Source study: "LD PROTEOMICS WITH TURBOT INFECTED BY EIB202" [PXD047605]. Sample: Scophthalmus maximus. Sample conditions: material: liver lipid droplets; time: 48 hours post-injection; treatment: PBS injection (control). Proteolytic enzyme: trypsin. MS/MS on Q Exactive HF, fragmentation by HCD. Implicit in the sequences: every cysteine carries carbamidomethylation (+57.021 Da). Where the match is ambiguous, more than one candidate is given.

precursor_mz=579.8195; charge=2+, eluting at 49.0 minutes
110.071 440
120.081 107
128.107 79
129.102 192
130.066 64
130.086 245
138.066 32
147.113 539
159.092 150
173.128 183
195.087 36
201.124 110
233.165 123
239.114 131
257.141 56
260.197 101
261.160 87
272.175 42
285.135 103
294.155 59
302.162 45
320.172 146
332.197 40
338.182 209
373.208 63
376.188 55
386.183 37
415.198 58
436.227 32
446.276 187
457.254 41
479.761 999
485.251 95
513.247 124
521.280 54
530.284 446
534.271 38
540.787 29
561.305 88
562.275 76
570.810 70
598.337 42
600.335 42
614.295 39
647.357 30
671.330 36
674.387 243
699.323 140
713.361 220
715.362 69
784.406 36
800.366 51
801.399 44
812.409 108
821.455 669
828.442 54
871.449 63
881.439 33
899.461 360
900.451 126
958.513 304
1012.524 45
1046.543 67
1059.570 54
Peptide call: VTHFLDWIK - very strong, 99%
Chemical formula: C57H83N13O13 | Calculated monoisotopic mass: 1157.6233 Da | Explained intensity: 75% | Cleavages seen: 8 of 8 | Observed mass: 1157.624 Da
Fragment ions:
110.071 440 immonium H
120.081 107 immonium F
128.107 79 ?
129.102 192 y1-H2O
130.066 64 ?
130.086 245 y1-NH3
138.066 32 ?
147.113 539 y1
159.092 150 immonium W
173.128 183 a2
195.087 36 ?
201.124 110 b2
233.165 123 ?
239.114 131 internal TH
257.141 56 internal HF-CO
260.197 101 y2
261.160 87 ?
272.175 42 ?
285.135 103 internal HF
294.155 59 ?
302.162 45 ?
320.172 146 b3-H2O
332.197 40 ?
338.182 209 b3
373.208 63 ?
376.188 55 internal FLD
386.183 37 internal THF
415.198 58 internal LDW
436.227 32 ?
446.276 187 y3
457.254 41 a4
479.761 999 y7(2+)
485.251 95 b4
513.247 124 internal HFLD
521.280 54 y8-H2O(2+)
530.284 446 y8(2+)
534.271 38 ?
540.787 29 ?
561.305 88 y4
562.275 76 ?
570.810 70 parent-H2O(2+)
598.337 42 b5
600.335 42 ?
614.295 39 ?
647.357 30 ?
671.330 36 ?
674.387 243 y5
699.323 140 ?
713.361 220 b6
715.362 69 ?
784.406 36 ?
800.366 51 ?
801.399 44 ?
812.409 108 ?
821.455 669 y6
828.442 54 ?
871.449 63 ?
881.439 33 ?
899.461 360 ?
900.451 126 ?
958.513 304 y7
1012.524 45 b8
1046.543 67 ?
1059.570 54 y8
Looks chimeric with: IFAIDINPEK, charge 2, m/z 580.32; its peaks: b2 261.160, b3 332.197, y3 373.208, y5 600.335, y6 715.362, y7 828.442